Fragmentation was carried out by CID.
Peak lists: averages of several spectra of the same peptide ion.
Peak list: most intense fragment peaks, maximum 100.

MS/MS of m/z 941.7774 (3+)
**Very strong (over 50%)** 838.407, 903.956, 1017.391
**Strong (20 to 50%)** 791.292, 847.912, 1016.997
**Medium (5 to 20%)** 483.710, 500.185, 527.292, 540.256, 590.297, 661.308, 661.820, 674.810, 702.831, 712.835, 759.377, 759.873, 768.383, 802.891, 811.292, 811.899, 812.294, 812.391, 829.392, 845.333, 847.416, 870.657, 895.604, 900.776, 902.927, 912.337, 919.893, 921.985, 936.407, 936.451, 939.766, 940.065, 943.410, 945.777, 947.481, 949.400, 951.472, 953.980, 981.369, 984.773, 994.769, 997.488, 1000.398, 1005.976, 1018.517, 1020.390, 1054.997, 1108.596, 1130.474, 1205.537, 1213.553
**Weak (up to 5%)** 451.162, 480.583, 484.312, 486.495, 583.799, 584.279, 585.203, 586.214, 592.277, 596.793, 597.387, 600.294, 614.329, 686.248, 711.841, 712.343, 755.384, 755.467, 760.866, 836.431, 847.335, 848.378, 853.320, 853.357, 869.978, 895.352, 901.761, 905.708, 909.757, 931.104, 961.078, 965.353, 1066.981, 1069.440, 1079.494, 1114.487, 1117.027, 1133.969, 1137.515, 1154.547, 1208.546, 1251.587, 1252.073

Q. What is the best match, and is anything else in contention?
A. AMASHHSMIILETLSAIPEPQDEDTS (prob. 0.99)

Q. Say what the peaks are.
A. 451.162 (y4), 791.292 (y7 +PQD), 1017.391 (y9 +PE), 1130.474 (y10 +I), 853.320 (b8), 483.710 (b9 2+ +I), 1079.494 (b10 +I), 540.256 (b10 2+), 596.793 (b11 2+ +L), 661.308 (b12 2+ +E), 711.841 (b13 2+ +T), 768.383 (b14 2+ +L), 811.899 (b15 2+ +S), 847.416 (b16 2+ +A), 903.956 (b17 2+ +I), 1016.997 (b19 2+ +PE), 1251.587 (b23 2+), 1154.547 (y21-H2O 2+), 702.831 (b13-H2O 2+), 759.377 (b14-H2O 2+), 802.891 (b15-H2O 2+), 838.407 (b16-H2O 2+), 585.203 (internal PQDED), 686.248 (internal PQDEDT), 661.820 (b12 2+ 13C), 712.343 (b13 2+ 13C), 712.835 (b13 2+ 13C2), 812.391 (b15 2+ 13C), 1252.073 (b23 2+ 13C)

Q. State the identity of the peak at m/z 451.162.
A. m/z 451.162 corresponds to y4, i.e. the last 4 residues (EDTS), charge 1+.

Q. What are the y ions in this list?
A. y4, y7, y9 and y10.